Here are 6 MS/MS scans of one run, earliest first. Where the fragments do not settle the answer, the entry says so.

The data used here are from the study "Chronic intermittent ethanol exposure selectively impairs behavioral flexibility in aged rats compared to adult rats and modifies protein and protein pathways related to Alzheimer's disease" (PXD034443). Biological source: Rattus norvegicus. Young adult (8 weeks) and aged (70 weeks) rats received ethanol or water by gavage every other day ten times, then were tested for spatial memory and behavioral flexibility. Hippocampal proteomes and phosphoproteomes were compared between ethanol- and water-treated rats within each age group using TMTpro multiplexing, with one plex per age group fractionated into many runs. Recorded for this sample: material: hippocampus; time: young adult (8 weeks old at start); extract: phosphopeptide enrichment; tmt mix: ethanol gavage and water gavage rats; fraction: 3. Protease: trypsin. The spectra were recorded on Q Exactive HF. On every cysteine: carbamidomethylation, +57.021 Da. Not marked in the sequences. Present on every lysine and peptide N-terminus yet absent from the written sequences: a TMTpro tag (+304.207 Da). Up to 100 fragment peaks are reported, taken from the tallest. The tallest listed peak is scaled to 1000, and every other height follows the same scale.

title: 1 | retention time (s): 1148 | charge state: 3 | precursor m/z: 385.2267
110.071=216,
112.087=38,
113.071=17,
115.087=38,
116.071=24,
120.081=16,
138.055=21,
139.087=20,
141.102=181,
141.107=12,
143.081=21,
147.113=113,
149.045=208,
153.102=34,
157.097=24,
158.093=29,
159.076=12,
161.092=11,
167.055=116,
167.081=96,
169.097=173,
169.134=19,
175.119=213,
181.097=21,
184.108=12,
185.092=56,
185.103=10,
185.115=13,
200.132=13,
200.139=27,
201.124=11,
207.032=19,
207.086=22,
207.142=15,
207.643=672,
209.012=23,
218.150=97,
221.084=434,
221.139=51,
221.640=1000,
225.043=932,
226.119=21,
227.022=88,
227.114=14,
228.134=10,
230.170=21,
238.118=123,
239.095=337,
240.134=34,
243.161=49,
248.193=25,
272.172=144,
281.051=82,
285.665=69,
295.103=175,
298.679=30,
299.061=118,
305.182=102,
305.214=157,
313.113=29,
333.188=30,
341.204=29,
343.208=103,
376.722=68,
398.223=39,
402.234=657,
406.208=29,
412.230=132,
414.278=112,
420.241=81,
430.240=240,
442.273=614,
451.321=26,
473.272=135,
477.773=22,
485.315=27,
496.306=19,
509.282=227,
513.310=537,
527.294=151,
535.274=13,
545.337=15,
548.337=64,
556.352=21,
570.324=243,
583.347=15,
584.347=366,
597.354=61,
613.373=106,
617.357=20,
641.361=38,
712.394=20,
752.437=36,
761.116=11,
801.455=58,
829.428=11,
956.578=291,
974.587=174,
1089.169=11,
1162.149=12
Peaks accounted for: nothing assigned
Candidate sequences: unknown

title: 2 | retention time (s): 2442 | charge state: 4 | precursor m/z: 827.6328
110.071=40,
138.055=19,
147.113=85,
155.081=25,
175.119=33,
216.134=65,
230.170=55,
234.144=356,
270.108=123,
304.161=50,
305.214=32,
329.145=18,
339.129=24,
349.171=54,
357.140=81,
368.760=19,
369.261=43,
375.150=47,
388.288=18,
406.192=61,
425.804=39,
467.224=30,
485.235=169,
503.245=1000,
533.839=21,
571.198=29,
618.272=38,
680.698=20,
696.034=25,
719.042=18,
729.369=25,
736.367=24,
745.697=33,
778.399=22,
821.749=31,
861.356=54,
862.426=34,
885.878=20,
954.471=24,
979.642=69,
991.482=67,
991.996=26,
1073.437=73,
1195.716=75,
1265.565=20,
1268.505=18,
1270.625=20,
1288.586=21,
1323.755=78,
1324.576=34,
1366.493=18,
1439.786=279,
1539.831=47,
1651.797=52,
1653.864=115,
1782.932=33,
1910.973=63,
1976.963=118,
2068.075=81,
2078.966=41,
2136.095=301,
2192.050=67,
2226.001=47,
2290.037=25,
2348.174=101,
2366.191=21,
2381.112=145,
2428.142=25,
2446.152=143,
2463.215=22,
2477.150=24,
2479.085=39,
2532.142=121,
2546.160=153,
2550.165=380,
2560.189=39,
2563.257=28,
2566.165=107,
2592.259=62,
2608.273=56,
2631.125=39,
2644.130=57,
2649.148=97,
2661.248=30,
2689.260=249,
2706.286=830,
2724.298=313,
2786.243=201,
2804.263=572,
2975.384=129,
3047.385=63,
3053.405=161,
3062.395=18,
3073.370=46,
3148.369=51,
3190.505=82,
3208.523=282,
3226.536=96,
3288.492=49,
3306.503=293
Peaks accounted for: nothing assigned
Candidate sequences: unidentified

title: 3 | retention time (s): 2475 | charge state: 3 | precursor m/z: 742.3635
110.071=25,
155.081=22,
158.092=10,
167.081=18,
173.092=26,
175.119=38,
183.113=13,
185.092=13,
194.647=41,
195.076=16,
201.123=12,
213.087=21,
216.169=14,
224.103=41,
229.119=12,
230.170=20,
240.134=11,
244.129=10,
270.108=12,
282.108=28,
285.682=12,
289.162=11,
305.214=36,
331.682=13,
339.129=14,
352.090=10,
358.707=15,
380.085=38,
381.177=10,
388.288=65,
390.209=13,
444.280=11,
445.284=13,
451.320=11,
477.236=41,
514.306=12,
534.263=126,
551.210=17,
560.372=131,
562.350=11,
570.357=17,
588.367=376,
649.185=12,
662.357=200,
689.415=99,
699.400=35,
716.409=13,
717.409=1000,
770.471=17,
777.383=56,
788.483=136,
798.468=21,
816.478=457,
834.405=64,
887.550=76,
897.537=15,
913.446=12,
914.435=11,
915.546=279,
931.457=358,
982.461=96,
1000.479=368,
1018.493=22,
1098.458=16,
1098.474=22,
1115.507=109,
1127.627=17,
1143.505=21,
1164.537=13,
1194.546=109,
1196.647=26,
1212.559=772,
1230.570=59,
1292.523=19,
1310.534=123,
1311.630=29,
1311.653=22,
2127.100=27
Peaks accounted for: nothing assigned
Candidate sequences: unassigned

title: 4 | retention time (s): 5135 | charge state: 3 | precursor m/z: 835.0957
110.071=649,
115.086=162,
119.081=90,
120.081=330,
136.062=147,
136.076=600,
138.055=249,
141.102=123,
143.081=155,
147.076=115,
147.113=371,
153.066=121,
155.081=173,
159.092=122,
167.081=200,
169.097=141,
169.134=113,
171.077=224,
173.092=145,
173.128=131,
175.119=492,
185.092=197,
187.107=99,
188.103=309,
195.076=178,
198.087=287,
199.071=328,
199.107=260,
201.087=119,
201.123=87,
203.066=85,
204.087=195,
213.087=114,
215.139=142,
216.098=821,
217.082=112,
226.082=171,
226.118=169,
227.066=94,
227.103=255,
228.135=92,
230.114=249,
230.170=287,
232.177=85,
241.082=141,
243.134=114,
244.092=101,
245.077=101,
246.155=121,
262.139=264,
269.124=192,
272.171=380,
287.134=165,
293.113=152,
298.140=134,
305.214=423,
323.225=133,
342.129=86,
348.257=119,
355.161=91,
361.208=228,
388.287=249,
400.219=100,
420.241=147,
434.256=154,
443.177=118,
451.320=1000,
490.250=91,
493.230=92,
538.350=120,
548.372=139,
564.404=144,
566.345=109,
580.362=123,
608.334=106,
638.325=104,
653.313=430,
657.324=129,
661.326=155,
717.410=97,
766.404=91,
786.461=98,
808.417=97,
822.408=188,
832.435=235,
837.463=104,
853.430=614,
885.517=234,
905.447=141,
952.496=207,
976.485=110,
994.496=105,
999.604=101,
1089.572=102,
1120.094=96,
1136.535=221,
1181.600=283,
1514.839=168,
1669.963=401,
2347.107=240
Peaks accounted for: nothing assigned
Candidate sequences: no confident match

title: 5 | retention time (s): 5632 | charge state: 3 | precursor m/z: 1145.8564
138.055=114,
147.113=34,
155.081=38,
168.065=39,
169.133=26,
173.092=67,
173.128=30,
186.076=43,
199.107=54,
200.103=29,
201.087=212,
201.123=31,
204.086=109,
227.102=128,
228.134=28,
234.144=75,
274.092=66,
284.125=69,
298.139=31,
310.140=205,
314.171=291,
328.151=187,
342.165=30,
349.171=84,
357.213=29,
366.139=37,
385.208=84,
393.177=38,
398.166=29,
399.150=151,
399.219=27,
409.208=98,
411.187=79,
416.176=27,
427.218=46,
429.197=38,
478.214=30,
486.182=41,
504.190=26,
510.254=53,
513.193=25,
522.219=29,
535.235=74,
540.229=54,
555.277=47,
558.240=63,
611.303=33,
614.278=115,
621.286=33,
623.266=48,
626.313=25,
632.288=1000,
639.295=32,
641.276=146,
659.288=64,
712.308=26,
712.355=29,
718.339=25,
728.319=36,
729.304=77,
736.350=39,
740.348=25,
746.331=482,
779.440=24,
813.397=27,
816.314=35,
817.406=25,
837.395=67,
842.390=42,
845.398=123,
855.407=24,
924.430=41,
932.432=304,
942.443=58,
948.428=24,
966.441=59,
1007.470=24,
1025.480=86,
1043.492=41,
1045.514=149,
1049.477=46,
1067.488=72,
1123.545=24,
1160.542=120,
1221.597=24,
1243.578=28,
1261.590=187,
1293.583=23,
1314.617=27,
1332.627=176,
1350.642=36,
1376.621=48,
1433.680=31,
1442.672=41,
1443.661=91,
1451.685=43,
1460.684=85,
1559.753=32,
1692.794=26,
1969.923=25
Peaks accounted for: nothing assigned
Candidate sequences: no reliable match

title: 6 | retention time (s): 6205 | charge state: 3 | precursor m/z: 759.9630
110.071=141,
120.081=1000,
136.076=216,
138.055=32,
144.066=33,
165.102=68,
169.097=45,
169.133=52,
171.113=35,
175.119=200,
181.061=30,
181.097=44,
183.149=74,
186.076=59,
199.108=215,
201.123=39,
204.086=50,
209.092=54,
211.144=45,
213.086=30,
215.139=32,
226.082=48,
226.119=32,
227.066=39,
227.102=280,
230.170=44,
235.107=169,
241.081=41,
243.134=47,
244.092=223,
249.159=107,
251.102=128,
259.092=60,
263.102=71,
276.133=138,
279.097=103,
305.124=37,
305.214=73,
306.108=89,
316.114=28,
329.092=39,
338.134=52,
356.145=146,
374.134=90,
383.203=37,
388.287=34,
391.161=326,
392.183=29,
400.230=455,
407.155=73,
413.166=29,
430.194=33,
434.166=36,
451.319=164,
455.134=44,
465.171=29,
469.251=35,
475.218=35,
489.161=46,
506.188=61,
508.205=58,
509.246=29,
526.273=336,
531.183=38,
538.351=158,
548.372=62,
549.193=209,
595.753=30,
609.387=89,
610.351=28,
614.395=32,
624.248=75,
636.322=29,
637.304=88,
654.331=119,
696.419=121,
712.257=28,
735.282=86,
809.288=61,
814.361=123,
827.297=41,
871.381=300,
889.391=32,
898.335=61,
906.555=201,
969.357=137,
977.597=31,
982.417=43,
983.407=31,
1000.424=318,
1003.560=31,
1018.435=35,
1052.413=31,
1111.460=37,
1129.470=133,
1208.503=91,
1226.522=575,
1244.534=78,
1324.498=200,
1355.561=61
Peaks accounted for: nothing assigned
Candidate sequences: unassigned